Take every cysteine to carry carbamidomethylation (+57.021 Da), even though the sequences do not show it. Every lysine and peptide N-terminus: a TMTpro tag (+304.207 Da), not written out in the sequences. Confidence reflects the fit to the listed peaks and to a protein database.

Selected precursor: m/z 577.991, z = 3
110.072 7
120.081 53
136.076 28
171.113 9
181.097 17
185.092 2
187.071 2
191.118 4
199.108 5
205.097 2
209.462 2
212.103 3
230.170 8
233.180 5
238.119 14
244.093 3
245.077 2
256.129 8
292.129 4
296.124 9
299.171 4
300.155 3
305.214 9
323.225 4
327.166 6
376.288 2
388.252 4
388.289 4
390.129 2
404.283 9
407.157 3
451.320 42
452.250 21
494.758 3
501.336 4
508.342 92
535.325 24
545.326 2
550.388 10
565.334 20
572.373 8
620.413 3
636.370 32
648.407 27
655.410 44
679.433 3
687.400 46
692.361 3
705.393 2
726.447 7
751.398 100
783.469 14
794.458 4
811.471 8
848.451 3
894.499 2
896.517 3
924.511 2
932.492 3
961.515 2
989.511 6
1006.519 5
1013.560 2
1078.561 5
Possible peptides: {"M(ox)LADPTGAFGK": "99%"}
Mods: oxidation on M1 | Share of listed intensity explained: 72% | Bonds covered: 10 of 10 | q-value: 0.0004 | Protein's organism: Python bivittatus | Measured neutral mass: 1730.951 Da | Stretches of unproven order: none
Peak labels:
m/z 751.398: b4
m/z 508.342: y2
m/z 120.081: F immonium
m/z 687.400: b4-CH4SO
m/z 655.410: y3
m/z 451.320: y1
m/z 636.370: b3
m/z 452.250: b1
m/z 565.334: b2
m/z 181.097: int PT-H2O
m/z 783.469: y5
m/z 238.119: int PTG-H2O
m/z 305.214: cleaved tag
m/z 171.113: int PT-CO
m/z 256.129: int PTG
m/z 572.373: b3-CH4SO
m/z 726.447: y4
m/z 327.166: int PTGA
m/z 1006.519: b7
m/z 199.108: int PT
m/z 501.336: b2-CH4SO
m/z 300.155: int LAD
m/z 848.451: b5
m/z 205.097: int FG
m/z 187.071: int AD
m/z 1013.560: b8-CH4SO

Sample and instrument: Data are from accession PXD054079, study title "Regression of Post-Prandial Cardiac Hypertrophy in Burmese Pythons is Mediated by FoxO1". The analysed material came from Python bivittatus. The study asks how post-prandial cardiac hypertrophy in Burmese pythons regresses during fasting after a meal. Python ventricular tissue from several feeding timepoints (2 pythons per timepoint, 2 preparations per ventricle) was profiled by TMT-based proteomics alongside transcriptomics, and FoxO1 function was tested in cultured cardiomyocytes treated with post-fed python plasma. Sample details: material: heart ventricle tissue; mixed: pooled feeding timepoints (TMT multiplex). Proteins were cut into peptides with trypsin. Analysis was carried out on Q Exactive HF-X. Note that fragments of known charge are reported as if singly charged.